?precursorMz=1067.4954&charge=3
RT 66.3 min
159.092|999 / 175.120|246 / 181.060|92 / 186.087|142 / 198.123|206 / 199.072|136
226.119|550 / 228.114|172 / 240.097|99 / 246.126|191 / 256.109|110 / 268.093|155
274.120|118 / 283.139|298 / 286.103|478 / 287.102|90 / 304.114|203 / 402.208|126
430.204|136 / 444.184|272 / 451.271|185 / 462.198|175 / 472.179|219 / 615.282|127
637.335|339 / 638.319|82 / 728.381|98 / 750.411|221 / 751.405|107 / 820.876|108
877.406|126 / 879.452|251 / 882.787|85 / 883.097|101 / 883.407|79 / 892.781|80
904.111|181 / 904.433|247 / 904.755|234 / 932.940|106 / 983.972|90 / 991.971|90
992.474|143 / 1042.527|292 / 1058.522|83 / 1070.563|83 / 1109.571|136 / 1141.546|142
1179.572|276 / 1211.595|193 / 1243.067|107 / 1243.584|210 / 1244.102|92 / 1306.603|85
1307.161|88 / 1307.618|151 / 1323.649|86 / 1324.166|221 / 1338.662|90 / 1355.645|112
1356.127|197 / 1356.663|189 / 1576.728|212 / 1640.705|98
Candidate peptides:
- ESSWPQGFGQ[+0.9840]LTQLGM[+15.9949]EQHYELGEYIR, more likely than not, 65%
- ESSWPQGFGQLTQ[+0.9840]LGM[+15.9949]EQHYELGEYIR, less likely, 25%
- none of these, less likely, 10%
Protein match: Prostatic acid phosphatase (ACP3, P15309)
Species: Homo sapiens
Annotation (best match):
159.09,immonium W
175.12,y1
186.09,internal QG
198.12,internal PQ-CO
199.07,b2-H2O
226.12,internal PQ
246.13,internal SW-CO
256.11,internal SW-H2O
274.12,internal SW
283.14,internal PQG
286.10,b3-H2O
304.11,b3
451.27,y3
472.18,b4-H2O
637.34,y5
750.41,y6
820.88,y13^2
877.41,y14^2
879.45,y7
932.94,y15-NH3^2
991.97,y16^2
992.47,y16^2 isotope
1042.53,y8
1141.55,y19^2
1179.57,y9
1243.58,y21^2
1307.62,y10
1356.13,y23^2
1576.73,y13-CH4SO
1640.71,y13

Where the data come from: organism=Homo sapiens. The study compares the proteome of whole ejaculate with the proteomes of seminal plasma and spermatozoa separated from the same ejaculate. The aim is to judge whether ejaculate can serve as a simple specimen for protein markers of male fertility. Semen came from three healthy normozoospermic fertile donors; each fraction was measured by label-free shotgun proteomics with technical replicate injections. Ejaculate split; centrifugation separated seminal plasma and PBS-washed spermatozoa. SDS lysis, 1D-gel concentration, in-gel trypsin digestion. Nano-LC (Ultimate 3000) on a Q Exactive HF Orbitrap, label-free shotgun. The sample: material: spermatozoa; clinical group: healthy normozoospermic fertile. Digestion was done with trypsin. The instrument was Q Exactive HF.